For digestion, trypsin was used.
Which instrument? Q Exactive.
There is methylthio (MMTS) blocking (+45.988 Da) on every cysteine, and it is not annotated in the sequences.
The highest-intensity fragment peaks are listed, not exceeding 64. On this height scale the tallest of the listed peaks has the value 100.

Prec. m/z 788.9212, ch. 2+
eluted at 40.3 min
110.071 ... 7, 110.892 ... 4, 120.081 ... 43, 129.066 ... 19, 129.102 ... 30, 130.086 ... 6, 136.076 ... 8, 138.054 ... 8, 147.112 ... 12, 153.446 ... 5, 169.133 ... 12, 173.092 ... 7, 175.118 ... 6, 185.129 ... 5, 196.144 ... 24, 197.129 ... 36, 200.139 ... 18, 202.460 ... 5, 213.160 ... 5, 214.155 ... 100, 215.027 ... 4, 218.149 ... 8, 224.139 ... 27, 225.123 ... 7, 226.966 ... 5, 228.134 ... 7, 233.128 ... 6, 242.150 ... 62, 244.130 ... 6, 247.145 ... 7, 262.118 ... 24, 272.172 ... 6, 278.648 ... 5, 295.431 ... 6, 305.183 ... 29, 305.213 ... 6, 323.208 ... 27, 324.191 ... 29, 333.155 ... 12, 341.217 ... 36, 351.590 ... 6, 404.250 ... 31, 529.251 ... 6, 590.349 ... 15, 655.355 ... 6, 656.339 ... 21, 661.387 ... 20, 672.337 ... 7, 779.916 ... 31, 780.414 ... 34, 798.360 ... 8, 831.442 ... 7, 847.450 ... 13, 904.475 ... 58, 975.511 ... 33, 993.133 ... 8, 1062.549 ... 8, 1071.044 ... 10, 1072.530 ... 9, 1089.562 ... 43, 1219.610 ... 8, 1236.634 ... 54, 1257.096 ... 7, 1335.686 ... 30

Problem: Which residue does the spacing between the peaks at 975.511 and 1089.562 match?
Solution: Observed 114.051, residue mass 114.043, matched to asparagine (N).

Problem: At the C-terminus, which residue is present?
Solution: It is lysine (K).

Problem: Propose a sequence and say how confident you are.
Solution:
1) QIVFNAGGEASVVSAK 0.99

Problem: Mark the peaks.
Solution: 147.112 [y1], 218.149 [y2], 305.183 [y3], 404.250 [y4], 590.349 [y6], 661.387 [y7], 847.450 [y9], 904.475 [y10], 975.511 [y11], 1089.562 [y12], 1236.634 [y13], 1335.686 [y14], 242.150 [b2], 341.217 [b3], 129.102 [y1-18], 130.086 [y1-17], 200.139 [y2-18], 1072.530 [y12-17], 1219.610 [y13-17], 224.139 [b2-18], 225.123 [b2-17], 323.208 [b3-18], 324.191 [b3-17], 655.355 [b6-18], 656.339 [b6-17], 214.155 [a2], 779.916 [precursor-18^2], 780.414 [precursor-17^2], 129.066 [internal-AG], 213.160 [internal-IV], 247.145 [internal-VF], 262.118 [internal-FN], 333.155 [internal-FNA], 120.081 [imm. F]

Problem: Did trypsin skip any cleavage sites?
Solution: None present.

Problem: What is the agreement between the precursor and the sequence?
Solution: Calculation gives m/z 788.9201, hence an error of +1.4 ppm.